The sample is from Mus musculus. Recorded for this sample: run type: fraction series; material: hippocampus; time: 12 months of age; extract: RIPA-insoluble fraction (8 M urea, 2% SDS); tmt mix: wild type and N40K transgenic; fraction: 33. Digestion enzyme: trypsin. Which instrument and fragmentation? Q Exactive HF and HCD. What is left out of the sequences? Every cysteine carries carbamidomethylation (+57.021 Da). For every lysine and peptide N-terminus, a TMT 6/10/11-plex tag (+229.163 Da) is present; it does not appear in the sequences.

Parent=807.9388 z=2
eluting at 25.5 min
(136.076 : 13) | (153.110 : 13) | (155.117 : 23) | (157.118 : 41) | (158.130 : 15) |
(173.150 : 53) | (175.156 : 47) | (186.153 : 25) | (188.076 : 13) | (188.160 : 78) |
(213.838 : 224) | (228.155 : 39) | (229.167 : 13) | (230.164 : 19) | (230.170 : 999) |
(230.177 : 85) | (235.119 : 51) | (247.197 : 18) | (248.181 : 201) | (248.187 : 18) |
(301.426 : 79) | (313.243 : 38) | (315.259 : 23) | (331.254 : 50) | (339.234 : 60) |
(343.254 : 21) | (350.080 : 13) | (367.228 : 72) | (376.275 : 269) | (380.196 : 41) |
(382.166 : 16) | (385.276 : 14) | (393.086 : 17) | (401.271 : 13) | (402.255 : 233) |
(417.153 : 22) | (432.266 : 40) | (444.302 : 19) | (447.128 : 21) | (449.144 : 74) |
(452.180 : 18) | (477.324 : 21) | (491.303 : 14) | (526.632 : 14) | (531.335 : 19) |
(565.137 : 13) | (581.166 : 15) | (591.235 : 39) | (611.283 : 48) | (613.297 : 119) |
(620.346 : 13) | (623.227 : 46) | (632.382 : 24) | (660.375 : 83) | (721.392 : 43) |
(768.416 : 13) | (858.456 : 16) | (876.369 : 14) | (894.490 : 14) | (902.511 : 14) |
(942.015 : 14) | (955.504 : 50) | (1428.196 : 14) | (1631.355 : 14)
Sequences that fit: {"LTSEPHTEDK": "99%"}
Chemical formula: C64[13C]8H117N15[15N]2O24; Precursor mass error: -2.2 ppm; Intensity explained: 42%; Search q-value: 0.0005; Protein: Ataxin-10 (Atxn10, P28658); Residues: 289-298; Order not shown by the fragments: none
Interpreted peaks: y1 = 376.275, y2 = 491.303, y3 = 620.346, y4 = 721.392, y5 = 858.456, y6 = 955.504, b1 = 343.254, b2 = 444.302, b3 = 531.335, b4 = 660.375, b6 = 894.490, a1 = 315.259, a4 = 632.382, tag ion = 230.170